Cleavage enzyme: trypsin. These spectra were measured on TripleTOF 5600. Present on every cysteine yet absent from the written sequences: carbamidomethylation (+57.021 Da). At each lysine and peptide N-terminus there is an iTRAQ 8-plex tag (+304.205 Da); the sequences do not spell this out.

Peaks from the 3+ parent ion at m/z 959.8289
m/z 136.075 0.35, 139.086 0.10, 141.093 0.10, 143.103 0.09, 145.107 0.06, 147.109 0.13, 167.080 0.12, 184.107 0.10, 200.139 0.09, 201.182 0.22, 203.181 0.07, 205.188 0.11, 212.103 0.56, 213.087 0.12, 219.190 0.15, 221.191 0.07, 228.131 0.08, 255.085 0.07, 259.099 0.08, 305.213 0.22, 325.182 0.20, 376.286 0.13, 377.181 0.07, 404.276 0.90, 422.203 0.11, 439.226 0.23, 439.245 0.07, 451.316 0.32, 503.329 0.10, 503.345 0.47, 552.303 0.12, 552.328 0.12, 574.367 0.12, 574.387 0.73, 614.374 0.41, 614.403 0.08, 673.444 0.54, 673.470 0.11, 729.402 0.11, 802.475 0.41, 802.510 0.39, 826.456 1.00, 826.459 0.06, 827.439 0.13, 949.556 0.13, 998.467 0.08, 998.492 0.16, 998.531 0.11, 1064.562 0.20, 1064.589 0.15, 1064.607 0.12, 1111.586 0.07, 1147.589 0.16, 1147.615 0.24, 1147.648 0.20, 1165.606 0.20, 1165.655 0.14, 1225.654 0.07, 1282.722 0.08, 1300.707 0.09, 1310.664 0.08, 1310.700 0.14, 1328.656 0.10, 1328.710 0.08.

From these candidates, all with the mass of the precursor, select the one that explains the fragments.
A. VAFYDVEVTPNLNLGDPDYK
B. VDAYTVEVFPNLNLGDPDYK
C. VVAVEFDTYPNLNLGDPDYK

VVAVEFDTYPNLNLGDPDYK, listed as C. The matched b and y ions number 9 for A, 9 for B and 16 for C.

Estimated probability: 0.99
Peak labels:
- 404.276: b1
- 574.387: b3
- 212.103: int. PN
- 673.444: b4
- 503.345: b2
- 614.374: y2
- 802.510: b5
- 136.075: imm. Y
- 451.316: y1
- 1147.615: b8-H2O
- 439.226: int. PNLN
- 305.213: intact tag
- 325.182: int. PNL
- 998.492: y6
- 1064.589: b7
- 1310.700: b9-H2O
- 1165.655: b8
- 949.556: b6
- 376.286: a1
- 213.087: int. DP
- 729.402: y3
- 184.107: int. PN-CO
- 200.139: int. NL-CO
- 1300.707: a9
- 228.131: int. NL
- 1328.710: b9
- 1225.654: y8
- 1111.586: y7
- 826.459: y4